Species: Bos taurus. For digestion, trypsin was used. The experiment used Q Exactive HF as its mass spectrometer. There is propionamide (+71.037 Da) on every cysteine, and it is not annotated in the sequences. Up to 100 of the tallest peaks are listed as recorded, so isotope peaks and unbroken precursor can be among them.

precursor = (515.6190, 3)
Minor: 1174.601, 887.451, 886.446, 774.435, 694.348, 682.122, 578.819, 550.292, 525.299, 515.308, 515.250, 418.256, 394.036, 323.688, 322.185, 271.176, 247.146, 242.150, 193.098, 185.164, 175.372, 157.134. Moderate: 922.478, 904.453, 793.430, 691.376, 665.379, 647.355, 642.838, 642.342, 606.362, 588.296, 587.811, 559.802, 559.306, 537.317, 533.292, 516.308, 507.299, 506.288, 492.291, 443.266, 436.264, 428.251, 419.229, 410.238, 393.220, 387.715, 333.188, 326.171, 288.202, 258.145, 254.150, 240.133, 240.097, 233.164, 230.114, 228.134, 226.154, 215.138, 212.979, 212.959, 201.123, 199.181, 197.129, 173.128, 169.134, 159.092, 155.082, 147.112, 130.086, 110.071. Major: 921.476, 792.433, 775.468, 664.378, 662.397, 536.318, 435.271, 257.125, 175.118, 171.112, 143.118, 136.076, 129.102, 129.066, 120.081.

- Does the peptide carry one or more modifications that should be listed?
  No reportable modification.

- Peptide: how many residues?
  It has 14 residues.

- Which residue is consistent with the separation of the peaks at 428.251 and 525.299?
  gap=97.048; residue=proline (P); residue mass=97.053

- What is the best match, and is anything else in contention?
  - VASLGPVEQQTFLR (prob. 99%)

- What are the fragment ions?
  immonium F at 120.081, a2 at 143.118, int GP at 155.082, int PV-CO at 169.134, b2 at 171.112, int SL-CO at 173.128, y1 at 175.118, int PV at 197.129, int SL at 201.123, int QT at 230.114, b3-H2O at 240.133, int GPV at 254.150, int QQ at 257.125, b3 at 258.145, y2-NH3 at 271.176, y2 at 288.202, y5-H2O²⁺ at 323.688, int PVE at 326.171, y6-H2O²⁺ at 387.715, b5-H2O at 410.238, b5 at 428.251, y3 at 435.271, b6-H2O at 507.299, b6 at 525.299, y4 at 536.318, y4 iso1 at 537.317, y9-H2O²⁺ at 550.292, y9²⁺ at 559.306, y9²⁺ iso1 at 559.802, y10²⁺ at 587.811, b7-H2O at 606.362, y5-NH3 at 647.355, y5 at 664.378, y5 iso1 at 665.379, y6-H2O at 774.435, y6 at 792.433, y6 iso1 at 793.430, y7-NH3 at 904.453, y7 at 921.476, y7 iso1 at 922.478, y10 at 1174.601

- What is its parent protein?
  Protein arginine methyltransferase NDUFAF7, mitochondrial (NDUFAF7, Q2KHV5), residues 348 to 361.

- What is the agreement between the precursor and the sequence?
  That is an error of -0.4 ppm, since the calculated m/z is 515.6192.

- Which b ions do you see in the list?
  b2, b3, b5 and b6.

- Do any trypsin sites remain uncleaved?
  None were missed.